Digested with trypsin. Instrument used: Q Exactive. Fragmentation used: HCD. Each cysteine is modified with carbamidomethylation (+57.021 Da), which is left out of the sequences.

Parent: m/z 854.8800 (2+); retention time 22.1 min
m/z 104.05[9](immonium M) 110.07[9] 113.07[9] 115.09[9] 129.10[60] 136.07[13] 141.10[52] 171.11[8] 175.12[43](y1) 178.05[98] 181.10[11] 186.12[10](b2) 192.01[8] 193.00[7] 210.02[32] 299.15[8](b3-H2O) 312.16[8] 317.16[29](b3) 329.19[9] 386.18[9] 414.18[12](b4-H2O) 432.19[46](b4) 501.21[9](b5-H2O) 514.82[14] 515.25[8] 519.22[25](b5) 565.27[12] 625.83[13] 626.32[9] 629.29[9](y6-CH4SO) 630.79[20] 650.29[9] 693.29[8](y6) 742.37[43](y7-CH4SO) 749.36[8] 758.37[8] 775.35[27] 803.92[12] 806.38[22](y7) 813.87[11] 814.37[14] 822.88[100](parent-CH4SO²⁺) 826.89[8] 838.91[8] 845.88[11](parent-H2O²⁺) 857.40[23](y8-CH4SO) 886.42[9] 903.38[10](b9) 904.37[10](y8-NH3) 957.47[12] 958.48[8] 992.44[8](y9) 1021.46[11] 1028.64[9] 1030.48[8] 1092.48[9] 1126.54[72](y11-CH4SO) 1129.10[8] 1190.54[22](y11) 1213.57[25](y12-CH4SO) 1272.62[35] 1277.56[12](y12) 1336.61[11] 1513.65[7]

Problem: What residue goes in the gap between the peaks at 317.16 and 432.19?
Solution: Subtraction gives 115.03, which matches the residue mass of aspartate (D) (115.03).

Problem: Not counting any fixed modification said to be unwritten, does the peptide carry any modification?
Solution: Yes, namely oxidation on M13.

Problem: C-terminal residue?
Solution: Arginine (R).

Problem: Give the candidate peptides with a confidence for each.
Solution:
#1 KGMDSPTADIANM(ox)GER (0.99)

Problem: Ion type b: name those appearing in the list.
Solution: b2, b3, b4, b5 and b9.

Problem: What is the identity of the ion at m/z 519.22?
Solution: The annotation at m/z 519.22 is b5, which stands for the first 5 residues (KGMDS), charge 1+.

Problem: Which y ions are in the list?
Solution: y1, y6, y7, y9, y11 and y12.